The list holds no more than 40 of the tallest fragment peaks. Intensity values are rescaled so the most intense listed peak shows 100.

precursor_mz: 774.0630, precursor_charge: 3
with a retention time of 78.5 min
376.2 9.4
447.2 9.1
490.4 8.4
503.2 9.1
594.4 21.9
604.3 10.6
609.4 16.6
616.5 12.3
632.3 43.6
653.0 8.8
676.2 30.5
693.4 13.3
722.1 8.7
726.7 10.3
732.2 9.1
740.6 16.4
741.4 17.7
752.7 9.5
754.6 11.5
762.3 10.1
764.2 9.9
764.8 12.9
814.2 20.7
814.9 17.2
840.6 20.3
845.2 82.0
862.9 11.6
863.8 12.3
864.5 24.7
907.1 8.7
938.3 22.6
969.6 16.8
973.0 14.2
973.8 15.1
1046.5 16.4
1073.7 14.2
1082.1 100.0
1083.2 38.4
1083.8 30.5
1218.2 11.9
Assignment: [+229.1629]-SEGEPSSLSPEEFVFAK[+229.1629] with a sodium ion in place of a proton (+21.982 Da) (unlocalised) (90%)
Protein: DNA replication complex GINS protein SLD5 (Gins4, Q99LZ3)
Protein positions: 115-131
Fragment ions: 376.2 (y1); 447.2 (y2); 594.4 (y3); 693.4 (y4); 840.6 (y5); 969.6 (y6); 609.4 (y8++); 653.0 (y9++); 845.2 (y13++); 938.3 (y15++); 503.2 (b3); 632.3 (b4); 676.2 (b11++); 863.8 (b14++); 973.0 (b16++); 604.3 (a4)

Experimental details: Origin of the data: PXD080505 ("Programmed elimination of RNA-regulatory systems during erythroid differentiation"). The study's record names Homo sapiens and Mus musculus. The study asks how the CTLH (GID) ubiquitin ligase complex, directed by YPEL5, eliminates RNA-regulatory proteins during late erythropoiesis. These runs are the 12 basic reversed-phase fractions of one TMT-multiplexed proteomics experiment on sorted blood reticulocytes, apparently comparing mice deficient in UBE2H or MAEA (CTLH pathway components) with controls. Conditions of this sample: material: sorted blood reticulocytes; method: TMT multiplexed, SPS-MS3 with FAIMS; fraction: BPRP fraction 12. The proteins underwent trypsin digestion. Fragmented using CID. The fragment scans are low resolution (about ±0.5 m/z).